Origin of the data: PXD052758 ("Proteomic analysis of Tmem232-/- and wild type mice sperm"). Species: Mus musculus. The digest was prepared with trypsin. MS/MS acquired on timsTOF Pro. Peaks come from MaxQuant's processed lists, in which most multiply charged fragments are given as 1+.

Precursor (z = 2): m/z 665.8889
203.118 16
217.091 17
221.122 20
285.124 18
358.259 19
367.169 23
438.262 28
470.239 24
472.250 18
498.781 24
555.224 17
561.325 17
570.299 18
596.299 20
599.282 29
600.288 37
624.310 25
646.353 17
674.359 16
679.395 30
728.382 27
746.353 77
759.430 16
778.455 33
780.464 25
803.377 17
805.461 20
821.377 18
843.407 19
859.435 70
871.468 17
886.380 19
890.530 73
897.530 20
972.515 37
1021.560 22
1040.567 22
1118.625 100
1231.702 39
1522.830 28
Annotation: {"890.530": "y7+", "1021.560": "y8+", "1118.625": "y9+", "1231.702": "y10+", "759.430": "y6-H2O+", "599.282": "int(PMLQE)", "746.353": "int(PMLQEF)"}
Peptide call: VIPMLQEFIIK - 0.90
Calculated monoisotopic mass: 1329.7730 Da
Mass error: -7.3 ppm
Bond coverage: 4 of 10
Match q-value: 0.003
Precursor neutral mass: 1329.763 Da
Order not shown by the fragments: L5-K11